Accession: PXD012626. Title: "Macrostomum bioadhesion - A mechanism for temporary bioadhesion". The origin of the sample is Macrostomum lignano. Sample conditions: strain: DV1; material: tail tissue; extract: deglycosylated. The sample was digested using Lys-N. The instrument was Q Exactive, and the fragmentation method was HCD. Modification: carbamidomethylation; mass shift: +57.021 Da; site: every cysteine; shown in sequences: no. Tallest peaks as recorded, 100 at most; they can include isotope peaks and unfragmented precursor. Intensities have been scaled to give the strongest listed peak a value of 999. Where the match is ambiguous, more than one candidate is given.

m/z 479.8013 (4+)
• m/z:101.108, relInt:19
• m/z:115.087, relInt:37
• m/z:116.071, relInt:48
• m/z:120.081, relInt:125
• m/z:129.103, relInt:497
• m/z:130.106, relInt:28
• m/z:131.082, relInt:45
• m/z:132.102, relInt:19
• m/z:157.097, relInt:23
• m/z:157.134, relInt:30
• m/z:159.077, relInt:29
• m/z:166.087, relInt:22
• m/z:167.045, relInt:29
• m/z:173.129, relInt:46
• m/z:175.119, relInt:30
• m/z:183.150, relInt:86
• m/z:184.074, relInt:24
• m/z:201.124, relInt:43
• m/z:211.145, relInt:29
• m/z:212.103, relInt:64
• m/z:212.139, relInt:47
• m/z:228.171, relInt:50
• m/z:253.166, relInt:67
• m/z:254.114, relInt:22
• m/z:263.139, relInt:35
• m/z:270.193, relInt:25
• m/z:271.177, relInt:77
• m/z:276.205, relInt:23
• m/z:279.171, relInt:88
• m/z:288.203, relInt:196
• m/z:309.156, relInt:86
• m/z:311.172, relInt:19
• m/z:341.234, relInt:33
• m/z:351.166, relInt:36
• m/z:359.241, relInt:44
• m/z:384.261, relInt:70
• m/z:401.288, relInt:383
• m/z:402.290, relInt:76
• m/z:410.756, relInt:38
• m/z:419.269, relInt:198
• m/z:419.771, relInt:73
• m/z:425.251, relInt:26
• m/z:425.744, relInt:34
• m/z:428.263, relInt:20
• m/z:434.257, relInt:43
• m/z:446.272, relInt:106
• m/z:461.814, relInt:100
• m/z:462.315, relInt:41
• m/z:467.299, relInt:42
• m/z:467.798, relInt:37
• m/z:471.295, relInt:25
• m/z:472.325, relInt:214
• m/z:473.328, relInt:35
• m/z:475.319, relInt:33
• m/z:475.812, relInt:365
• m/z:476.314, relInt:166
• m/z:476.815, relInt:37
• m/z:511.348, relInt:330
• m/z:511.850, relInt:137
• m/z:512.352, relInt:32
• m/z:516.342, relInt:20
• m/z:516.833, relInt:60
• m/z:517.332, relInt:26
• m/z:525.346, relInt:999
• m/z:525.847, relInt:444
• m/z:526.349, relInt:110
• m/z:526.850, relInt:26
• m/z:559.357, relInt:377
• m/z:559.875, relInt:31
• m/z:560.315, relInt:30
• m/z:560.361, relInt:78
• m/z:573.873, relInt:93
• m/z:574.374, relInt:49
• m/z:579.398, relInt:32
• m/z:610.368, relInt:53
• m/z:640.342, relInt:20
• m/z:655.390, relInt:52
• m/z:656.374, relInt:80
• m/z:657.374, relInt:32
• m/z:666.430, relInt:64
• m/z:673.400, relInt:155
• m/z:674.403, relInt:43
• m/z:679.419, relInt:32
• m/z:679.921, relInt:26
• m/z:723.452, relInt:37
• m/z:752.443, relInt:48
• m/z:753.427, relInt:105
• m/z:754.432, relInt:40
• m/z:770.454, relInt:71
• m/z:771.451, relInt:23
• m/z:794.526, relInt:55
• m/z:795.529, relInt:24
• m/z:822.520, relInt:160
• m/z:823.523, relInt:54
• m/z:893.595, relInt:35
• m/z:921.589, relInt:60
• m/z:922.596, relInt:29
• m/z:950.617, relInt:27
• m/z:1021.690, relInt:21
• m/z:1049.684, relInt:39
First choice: KVGVSPLRIVPPNSALRL
Confidence: 99%
Alternative assignments: none
Modifications: none | Molecular formula: C87H154N26O22 | Monoisotopic mass: 1915.1731 Da | Precursor mass error: +1.6 ppm | Bond coverage: 13 of 17 | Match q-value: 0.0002
What each peak is: a1 = 101.108 | internal VG-CO = 129.103 | internal VG-CO iso1 = 130.106 | internal SA-CO = 131.082 | y1 = 132.102 | internal VG = 157.097 | internal SA = 159.077 | b2-NH3 = 211.145 | internal PN = 212.103 | b2 = 228.171 | y2-H2O = 270.193 | y2-NH3 = 271.177 | y2 = 288.203 | internal PPN = 309.156 | b4 = 384.261 | y3 = 401.288 | y3 iso1 = 402.290 | b8-NH3^2 = 410.756 | b8^2 = 419.269 | b8^2 iso1 = 419.771 | y8-H2O^2 = 425.251 | y8-NH3^2 = 425.744 | internal SALR = 428.263 | y8^2 = 434.257 | b9-NH3^2 = 467.299 | b9-NH3^2 iso1 = 467.798 | b5 = 471.295 | y4 = 472.325 | y4 iso1 = 473.328 | b9^2 = 475.812 | b9^2 iso1 = 476.314 | b9^2 iso2 = 476.815 | b10-H2O^2 = 516.342 | b10-NH3^2 = 516.833 | b10-NH3^2 iso1 = 517.332 | b10^2 = 525.346 | b10^2 iso1 = 525.847 | b10^2 iso2 = 526.349 | b10^2 iso3 = 526.850 | y5 = 559.357 | y5 iso1 = 560.361 | b11^2 = 573.873 | b11^2 iso1 = 574.374 | internal PLRIV = 579.398 | y6-H2O = 655.390 | y6-NH3 = 656.374 | y6-NH3 iso1 = 657.374 | y6 = 673.400 | y6 iso1 = 674.403 | b13^2 = 679.419 | b13^2 iso1 = 679.921 | y13^2 = 723.452 | y7-H2O = 752.443 | y7-NH3 = 753.427 | y7-NH3 iso1 = 754.432 | y7 = 770.454 | y7 iso1 = 771.451 | b9 = 950.617 | a10 = 1021.690 | b10 = 1049.684